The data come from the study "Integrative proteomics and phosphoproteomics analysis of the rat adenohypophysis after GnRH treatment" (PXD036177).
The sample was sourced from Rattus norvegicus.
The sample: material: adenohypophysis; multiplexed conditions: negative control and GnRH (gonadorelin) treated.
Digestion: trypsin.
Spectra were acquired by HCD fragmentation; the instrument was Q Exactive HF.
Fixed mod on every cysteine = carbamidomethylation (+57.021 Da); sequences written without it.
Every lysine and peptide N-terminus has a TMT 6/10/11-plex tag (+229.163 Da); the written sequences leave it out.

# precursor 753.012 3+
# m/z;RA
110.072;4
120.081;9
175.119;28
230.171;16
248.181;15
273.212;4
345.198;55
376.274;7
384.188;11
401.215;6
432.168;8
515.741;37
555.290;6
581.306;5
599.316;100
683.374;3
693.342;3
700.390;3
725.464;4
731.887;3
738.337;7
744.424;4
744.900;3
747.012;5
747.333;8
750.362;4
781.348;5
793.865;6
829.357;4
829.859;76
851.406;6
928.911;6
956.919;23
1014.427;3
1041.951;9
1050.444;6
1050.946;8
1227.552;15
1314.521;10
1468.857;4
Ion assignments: 175.12 y1 +R | 401.22 y3 +PE | 599.32 y5 +PT | 515.74 y8^2+ +CRD | 956.92 y17^2+ | 345.20 b1 +N[Deamidated] | 693.34 b5 | 750.36 b6 +G | 851.41 b7 +T | 1227.55 b10 +FND | 829.86 b13^2+ +CRD | 928.91 b15^2+ +PT | 1041.95 b17^2+ +PE | 384.19 y3-17 | 581.31 y5-18 | 747.01 prec-18^3+ | 747.33 prec-17^3+ | 432.17 int. DCR | 120.08 F immonium | 230.17 tag ion
First choice: N[Deamidated]GSFGGTFNDCRDPTPER (fairly confident, 90%)
Theoretical neutral mass: 2256.0068 Da
Bonds covered: 8 of 17
Observed mass: 2256.014 Da
Stretches of unproven order: G2-G5, F8-D10, C11-D13, P14-T15, P16-E17